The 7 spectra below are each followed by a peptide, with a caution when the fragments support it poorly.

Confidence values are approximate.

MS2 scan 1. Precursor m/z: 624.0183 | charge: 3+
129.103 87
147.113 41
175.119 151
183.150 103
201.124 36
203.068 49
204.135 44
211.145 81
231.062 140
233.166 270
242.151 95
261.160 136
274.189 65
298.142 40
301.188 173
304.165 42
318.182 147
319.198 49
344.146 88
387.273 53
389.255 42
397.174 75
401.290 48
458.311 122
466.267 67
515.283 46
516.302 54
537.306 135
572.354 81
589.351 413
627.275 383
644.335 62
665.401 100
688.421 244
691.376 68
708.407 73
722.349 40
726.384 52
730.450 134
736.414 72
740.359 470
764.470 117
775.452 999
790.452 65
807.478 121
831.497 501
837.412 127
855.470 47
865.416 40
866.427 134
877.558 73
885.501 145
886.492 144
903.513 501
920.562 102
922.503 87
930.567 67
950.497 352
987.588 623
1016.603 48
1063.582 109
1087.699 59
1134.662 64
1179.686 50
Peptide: ERPEDIPLLVK(carb)AFTAK - 90%
Modified residues: carbamylation on K11
Error: -1.6 ppm
Share of listed intensity explained: 28%
Neutral mass: 1869.033 Da
Order not shown by the fragments: E1-D5, T14-A15
Marked peaks:
740.359 b6
627.275 b5
950.497 b8
301.188 y3-18
537.306 y5
837.412 b7
807.478 y7
1063.582 b9
920.562 y8
129.103 y1-18
922.503 a8
708.407 y6
691.376 y6-17
466.267 y4
790.452 y7-17
319.198 y3
147.113 y1
722.349 b6-18
201.124 y2-17

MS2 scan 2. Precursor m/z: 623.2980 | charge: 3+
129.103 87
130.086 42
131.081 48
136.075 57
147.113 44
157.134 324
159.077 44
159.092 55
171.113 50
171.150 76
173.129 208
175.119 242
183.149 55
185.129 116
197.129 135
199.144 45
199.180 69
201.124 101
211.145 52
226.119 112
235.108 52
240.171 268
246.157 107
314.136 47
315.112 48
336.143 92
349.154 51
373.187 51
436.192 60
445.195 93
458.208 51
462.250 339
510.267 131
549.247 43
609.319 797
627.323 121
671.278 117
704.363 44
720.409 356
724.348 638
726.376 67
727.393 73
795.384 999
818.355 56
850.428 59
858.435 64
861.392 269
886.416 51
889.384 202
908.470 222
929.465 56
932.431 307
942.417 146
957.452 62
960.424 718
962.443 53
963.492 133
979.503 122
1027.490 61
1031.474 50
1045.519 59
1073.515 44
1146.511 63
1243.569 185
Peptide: FK(fo)DHDFAAIADFGMVR - 85%
Modified residues: formylation on K2
Error: -0.1 ppm
Share of listed intensity explained: 62%
Neutral mass: 1866.872 Da
Order not shown by the fragments: F1-D5, G13-V15
Marked peaks:
795.384 y7
609.319 y5
960.424 b8
724.348 y6
462.250 y4
157.134 internal-AI-28
932.431 a8
861.392 a7
175.119 y1
908.470 y8
889.384 b7
942.417 b8-18
979.503 y9
671.278 b5
185.129 internal-AI
445.195 b7^2
336.143 b5^2
436.192 b7-18^2
1045.519 a9
818.355 b6
1073.515 b9

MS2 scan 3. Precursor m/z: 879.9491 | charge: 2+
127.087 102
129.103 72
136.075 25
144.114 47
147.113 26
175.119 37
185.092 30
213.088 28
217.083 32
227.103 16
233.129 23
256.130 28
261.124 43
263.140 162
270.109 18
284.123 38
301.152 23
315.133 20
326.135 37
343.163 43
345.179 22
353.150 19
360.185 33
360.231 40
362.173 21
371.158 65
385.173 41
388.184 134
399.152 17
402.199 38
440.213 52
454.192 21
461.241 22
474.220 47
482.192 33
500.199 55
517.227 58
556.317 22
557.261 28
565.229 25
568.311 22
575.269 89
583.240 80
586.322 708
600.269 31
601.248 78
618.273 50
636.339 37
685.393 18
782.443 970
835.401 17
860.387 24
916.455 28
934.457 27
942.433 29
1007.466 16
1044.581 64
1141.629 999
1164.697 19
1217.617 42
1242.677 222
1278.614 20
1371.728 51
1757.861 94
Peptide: TDK(carb)ETPYVPVPEGGVK - 90%
Modified residues: carbamylation on K3
Error: +0.0 ppm
Share of listed intensity explained: 79%
Neutral mass: 1757.884 Da
Order not shown by the fragments: T1-D2, Y7-V8, P11-V15
Marked peaks:
1141.629 y11
782.443 y8
586.322 y6
1242.677 y12
263.140 internal-YV
388.184 b3
601.248 b5-17
129.103 y1-18
371.158 b3-17
1044.581 y10
517.227 b4
500.199 b4-17
440.213 internal-PEGGV
1371.728 y13
618.273 b5
261.124 internal-PY
343.163 internal-EGGV
402.199 internal-K(carb)ET
284.123 internal-PEG
360.185 a3
217.083 b2
600.269 b5-18
147.113 y1
136.075 Y immonium
860.387 b7-18
301.152 internal-K(carb)E
233.129 internal-PY-28
568.311 y6-18
556.317 internal-PYVPV
461.241 internal-TPYV
362.173 internal-TPY
685.393 y7
227.103 internal-PE

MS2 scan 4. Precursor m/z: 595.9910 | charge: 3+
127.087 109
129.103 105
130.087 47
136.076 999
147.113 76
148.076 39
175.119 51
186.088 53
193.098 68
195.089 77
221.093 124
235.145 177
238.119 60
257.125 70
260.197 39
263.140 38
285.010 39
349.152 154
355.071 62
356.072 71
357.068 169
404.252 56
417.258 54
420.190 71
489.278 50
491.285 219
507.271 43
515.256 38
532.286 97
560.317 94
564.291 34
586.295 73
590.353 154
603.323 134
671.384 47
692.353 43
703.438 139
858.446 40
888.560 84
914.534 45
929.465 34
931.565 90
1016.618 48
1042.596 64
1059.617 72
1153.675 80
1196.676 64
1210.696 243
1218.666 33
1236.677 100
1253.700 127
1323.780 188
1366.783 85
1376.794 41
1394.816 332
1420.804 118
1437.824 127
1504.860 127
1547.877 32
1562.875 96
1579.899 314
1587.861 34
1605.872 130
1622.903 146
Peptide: YGQAIGHQGK(carb)LVSGSLK - 90%
Modified residues: carbamylation on K10
Error: -1.2 ppm
Share of listed intensity explained: 53%
From protein: Alanine--tRNA ligase (alaS, A0A7H8UDQ4)
Protein positions: 527-543
Neutral mass: 1784.951 Da
Order not shown by the fragments: G9-K10, G14-S15
Marked peaks:
136.076 Y immonium
491.285 y5
590.353 y6
349.152 b3
1622.903 y16
703.438 y7
1605.872 y16-17
1437.824 y14
1253.700 y12
221.093 b2
1420.804 y14-17
129.103 y1-18
1236.677 y12-17
931.565 y9
1366.783 y13
195.089 internal-GH
147.113 y1
1059.617 y10
420.190 b4
257.125 internal-GQA
193.098 a2
1042.596 y10-17
1196.676 y11
404.252 y4
186.088 internal-GQ
130.087 y1-17
914.534 y9-17
260.197 y2
1547.877 y15-18

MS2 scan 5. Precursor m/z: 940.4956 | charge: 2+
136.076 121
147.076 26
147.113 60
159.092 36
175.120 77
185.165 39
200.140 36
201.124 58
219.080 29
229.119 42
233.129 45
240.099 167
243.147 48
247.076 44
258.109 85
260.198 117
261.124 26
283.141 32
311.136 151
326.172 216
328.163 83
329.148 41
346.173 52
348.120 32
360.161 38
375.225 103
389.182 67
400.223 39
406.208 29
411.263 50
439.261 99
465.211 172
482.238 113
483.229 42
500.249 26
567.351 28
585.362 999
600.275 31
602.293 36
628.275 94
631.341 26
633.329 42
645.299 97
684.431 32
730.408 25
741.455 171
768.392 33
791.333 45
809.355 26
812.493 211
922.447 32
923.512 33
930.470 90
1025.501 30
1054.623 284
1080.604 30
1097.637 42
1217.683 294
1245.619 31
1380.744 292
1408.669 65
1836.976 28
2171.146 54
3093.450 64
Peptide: no reliable match
Neutral mass: 1878.977 Da

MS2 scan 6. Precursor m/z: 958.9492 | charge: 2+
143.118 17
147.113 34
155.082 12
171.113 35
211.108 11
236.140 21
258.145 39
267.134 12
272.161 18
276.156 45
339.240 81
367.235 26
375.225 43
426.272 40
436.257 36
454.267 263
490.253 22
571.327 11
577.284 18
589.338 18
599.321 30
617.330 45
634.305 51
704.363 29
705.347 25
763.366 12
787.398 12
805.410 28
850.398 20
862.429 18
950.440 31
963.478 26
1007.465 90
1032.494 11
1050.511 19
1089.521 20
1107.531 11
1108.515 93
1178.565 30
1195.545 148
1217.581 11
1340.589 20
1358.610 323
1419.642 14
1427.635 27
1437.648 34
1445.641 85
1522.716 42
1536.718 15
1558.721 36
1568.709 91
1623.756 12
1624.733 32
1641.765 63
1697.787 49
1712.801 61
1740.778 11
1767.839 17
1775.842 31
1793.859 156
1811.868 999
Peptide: VAM(cam)LSYSTGTSGAGSDVEK - 65%; (cam)-VAMLSYSTGTSGAGSDVEK - 10%
Neutral mass: 1915.884 Da
Marked peaks (first sequence):
1358.610 y14
1195.545 y13
1108.515 y12
1007.465 y11
1445.641 y15
634.305 y6
276.156 y2
375.225 y3
258.145 y2-18
1558.721 y16
171.113 b2
147.113 y1
950.440 y10
705.347 y7
490.253 y4
577.284 y5
143.118 a2

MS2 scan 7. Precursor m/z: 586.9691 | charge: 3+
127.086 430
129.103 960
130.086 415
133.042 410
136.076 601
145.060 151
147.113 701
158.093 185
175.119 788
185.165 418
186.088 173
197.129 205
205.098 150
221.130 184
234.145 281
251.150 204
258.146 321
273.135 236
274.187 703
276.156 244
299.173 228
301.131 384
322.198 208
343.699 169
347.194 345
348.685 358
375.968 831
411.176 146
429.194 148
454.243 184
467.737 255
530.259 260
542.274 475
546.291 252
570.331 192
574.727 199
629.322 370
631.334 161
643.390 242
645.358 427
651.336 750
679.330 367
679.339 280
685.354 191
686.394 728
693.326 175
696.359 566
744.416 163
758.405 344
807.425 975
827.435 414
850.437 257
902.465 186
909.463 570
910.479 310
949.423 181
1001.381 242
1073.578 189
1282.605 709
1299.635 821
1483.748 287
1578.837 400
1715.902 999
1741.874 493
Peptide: unidentified
Neutral mass: 1757.885 Da

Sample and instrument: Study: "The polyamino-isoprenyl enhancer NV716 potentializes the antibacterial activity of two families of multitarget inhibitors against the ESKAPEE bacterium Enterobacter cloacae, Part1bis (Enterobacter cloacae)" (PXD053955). Organism(s): Enterobacter cloacae. The study tests whether the membrane-permeabilizing enhancer NV716 lets oxadiazolone (OX) and cyclipostin/cyclophostin (CyC) inhibitors act on Enterobacter cloacae. It identifies their protein targets by click-chemistry activity-based protein profiling. Cultures were treated with alkyne probes iBPyneOX or CyC32yne plus NV716, or DMSO plus NV716 as the control. Biotin-clicked proteins were enriched on streptavidin and compared by label-free quantification. Protein cleavage by trypsin. Recorded on Q Exactive Plus. Where isotope peaks gave a fragment's charge, it was converted to its singly charged m/z.